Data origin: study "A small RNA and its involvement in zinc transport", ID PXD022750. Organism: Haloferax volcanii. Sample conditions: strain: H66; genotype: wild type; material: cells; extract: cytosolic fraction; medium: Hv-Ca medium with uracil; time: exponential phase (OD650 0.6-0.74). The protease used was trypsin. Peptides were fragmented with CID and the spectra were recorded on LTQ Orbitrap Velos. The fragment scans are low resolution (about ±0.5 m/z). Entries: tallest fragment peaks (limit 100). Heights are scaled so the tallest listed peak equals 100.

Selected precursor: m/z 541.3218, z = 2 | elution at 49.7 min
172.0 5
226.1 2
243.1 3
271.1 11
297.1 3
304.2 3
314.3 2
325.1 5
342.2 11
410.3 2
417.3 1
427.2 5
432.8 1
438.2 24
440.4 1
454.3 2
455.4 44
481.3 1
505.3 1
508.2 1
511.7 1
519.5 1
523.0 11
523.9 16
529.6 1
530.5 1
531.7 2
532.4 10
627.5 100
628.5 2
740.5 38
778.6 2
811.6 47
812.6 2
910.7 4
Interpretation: GNVALPLIER
Match probability: 0.99
Error: -0.1 ppm | Matched intensity: 85% | Cleavages seen: 6 of 9 | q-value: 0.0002 | Source protein: ABC transporter ATP-binding protein (FQA18_08120, A0A558GBL3) | Residues: 130-139 | Measured neutral mass: 1080.629 Da | Residues whose order the peaks leave open: G1-N2, P6-L7, E9-R10
What each peak is:
172.0	b2+
243.1	a3+
271.1	b3+
304.2	y2+
325.1	b4-NH3+
342.2	b4+
417.3	y3+
438.2	b5-NH3+
455.4	b5+
532.4	precursor-H2O++
627.5	y5+
628.5	y5+ isotope
740.5	y6+
778.6	b8+
811.6	y7+
812.6	y7+ isotope
910.7	y8+